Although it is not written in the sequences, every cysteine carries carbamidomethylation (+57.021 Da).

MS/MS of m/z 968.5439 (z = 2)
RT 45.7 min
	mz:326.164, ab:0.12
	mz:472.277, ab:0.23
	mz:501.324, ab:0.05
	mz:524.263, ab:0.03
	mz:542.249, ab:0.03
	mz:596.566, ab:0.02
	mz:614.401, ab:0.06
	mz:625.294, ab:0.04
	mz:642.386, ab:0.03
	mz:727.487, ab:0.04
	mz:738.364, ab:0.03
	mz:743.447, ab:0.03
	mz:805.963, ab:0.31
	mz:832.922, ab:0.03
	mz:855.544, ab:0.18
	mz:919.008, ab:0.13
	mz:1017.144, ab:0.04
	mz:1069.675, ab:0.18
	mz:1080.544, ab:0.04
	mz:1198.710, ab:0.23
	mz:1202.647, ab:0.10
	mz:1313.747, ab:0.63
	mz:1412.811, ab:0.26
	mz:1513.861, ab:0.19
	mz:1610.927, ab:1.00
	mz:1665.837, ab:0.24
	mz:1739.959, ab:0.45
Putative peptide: VPEPTVDETIQILK[+27.9949]GLR, 0.90
Mass error: +2.9 ppm; Share of listed intensity explained: 79%; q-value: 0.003; Source protein: Chaperone protein ClpC1, chloroplastic (CLPC1, Q9FI56); Protein's organism: Arabidopsis thaliana; Precursor neutral mass: 1935.073 Da; Order not shown by the fragments: T9-I10, L13-R17
Fragment matches: 614.401 (y5+), 727.487 (y6+), 855.544 (y7+), 1069.675 (y9+), 1198.710 (y10+), 1313.747 (y11+), 1412.811 (y12+), 1513.861 (y13+), 1610.927 (y14+), 805.963 (y14++), 1739.959 (y15+), 919.008 (y16++), 738.364 (b7+), 542.249 (internal PTVDE)

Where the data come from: The biological material was derived from Arabidopsis thaliana. Sample details: material: rosette leaf, StrepTactin affinity eluate. The peptides come from proteins digested with trypsin. The measurements were made on Q Exactive.